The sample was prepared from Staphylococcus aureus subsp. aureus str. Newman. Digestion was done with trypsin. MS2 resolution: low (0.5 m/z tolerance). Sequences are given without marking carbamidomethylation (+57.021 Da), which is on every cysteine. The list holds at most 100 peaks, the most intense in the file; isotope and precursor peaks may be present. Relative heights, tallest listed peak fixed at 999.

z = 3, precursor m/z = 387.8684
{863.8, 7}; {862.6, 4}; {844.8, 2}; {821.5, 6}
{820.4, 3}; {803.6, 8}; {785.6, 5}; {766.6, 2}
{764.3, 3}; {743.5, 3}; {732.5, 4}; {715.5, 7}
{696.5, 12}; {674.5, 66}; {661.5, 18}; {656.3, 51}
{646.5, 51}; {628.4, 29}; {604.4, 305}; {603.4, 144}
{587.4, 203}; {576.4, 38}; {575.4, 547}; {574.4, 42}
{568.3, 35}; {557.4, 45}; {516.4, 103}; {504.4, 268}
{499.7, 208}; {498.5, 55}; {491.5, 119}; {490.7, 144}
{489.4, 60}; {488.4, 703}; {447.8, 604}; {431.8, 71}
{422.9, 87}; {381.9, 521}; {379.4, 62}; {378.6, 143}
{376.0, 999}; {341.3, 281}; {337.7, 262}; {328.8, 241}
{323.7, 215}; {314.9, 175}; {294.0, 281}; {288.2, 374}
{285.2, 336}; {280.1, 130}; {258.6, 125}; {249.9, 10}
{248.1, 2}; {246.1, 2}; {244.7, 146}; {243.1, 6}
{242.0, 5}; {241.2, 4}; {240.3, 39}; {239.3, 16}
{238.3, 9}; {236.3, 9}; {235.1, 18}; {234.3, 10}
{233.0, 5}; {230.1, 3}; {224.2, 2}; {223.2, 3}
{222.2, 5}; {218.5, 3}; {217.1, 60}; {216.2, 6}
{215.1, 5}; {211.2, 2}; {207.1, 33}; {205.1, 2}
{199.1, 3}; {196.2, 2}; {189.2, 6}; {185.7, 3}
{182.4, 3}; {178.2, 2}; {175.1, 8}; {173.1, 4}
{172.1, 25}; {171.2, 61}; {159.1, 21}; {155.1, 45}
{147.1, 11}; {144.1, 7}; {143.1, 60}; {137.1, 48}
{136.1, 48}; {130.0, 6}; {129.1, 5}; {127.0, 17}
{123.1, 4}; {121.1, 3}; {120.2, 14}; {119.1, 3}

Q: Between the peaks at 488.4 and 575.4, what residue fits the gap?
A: The difference is 87.0, which corresponds to serine (S), residue mass 87.0.

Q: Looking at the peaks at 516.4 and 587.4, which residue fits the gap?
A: Peak-to-peak difference 71.0; matches alanine (A), residue mass 71.0.

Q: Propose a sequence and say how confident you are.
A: YK[+8.0142]TDASFWK[+8.0142]
P(correct): 0.99

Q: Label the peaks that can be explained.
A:
y1 155.1
y2 341.3
y2^2+ 171.2
y3 488.4
y3^2+ 244.7
y4 575.4
y4^2+ 288.2
y5 646.5
y5^2+ 323.7
y7^2+ 431.8
y8^2+ 499.7
b4 516.4
b4^2+ 258.6
b5 587.4
b5^2+ 294.0
b6 674.5
b6^2+ 337.7
b8^2+ 504.4
y4-H2O 557.4
y5-H2O 628.4
y5-H2O^2+ 314.9
y7-H2O^2+ 422.9
b5-H2O^2+ 285.2
b6-H2O 656.3
b6-H2O^2+ 328.8
immonium W 159.1
y3 isotope 489.4
y4 isotope 576.4

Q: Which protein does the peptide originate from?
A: Thioredoxin (NCTC8317_01881, A0AB74Q5Q8), residues 166 to 174 (other genes whose proteins hold it: 6).

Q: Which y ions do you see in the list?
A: y1, y2, y3, y4, y5, y7 and y8.

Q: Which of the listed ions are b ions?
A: b4, b5, b6 and b8.

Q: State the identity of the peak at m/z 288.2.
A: m/z 288.2 is due to y4^2+, that is, the last 4 residues (SFWK), charge 2+.